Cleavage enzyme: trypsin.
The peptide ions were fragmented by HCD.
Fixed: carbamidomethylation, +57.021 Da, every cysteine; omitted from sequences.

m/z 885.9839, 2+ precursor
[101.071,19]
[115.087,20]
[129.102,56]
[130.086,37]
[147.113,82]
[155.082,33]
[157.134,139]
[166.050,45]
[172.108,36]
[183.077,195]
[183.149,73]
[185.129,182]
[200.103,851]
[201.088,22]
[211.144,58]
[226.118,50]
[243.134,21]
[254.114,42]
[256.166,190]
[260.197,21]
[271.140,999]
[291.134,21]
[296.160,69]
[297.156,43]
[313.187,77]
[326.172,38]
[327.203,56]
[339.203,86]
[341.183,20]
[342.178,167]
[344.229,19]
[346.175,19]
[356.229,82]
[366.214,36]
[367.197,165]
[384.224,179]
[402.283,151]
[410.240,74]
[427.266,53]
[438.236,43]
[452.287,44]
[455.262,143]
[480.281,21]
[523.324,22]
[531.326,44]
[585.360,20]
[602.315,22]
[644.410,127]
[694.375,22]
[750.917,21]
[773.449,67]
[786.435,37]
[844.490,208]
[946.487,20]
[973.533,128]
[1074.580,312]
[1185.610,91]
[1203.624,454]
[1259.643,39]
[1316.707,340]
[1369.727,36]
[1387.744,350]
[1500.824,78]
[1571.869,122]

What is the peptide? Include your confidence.
  AQALAIETEAELERVK (very high, 99%)

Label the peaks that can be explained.
- 101.071: Imm-Q
- 129.102: y1-H2O
- 130.086: y1-NH3
- 147.113: y1
- 157.134: int. AL-CO
- 172.108: a2
- 183.077: b2-NH3
- 185.129: int. AL
- 200.103: b2
- 201.088: int. EA
- 243.134: int. IE
- 254.114: b3-NH3
- 256.166: int. ALA
- 271.140: b3
- 313.187: int. QAL
- 356.229: a4
- 366.214: b4-H2O
- 367.197: b4-NH3
- 384.224: b4
- 402.283: y3
- 427.266: a5
- 438.236: b5-NH3
- 455.262: b5
- 531.326: y4
- 602.315: y10²⁺
- 644.410: y5
- 694.375: y12²⁺
- 750.917: y13²⁺
- 773.449: y6
- 786.435: y14²⁺
- 844.490: y7
- 973.533: y8
- 1074.580: y9
- 1185.610: y10-H2O
- 1203.624: y10
- 1316.707: y11
- 1369.727: y12-H2O
- 1387.744: y12
- 1500.824: y13
- 1571.869: y14

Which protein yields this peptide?
Major vault protein (Mvp, Q9EQK5), residues 748 to 763.

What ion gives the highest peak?
m/z 271.140 corresponds to b3, i.e. the first 3 residues (AQA), charge 1+.

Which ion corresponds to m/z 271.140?
Ion: b3. m/z: 271.140. Corresponds to the first 3 residues (AQA), charge 1+.

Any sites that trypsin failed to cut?
Yes: after R14 (1 in all).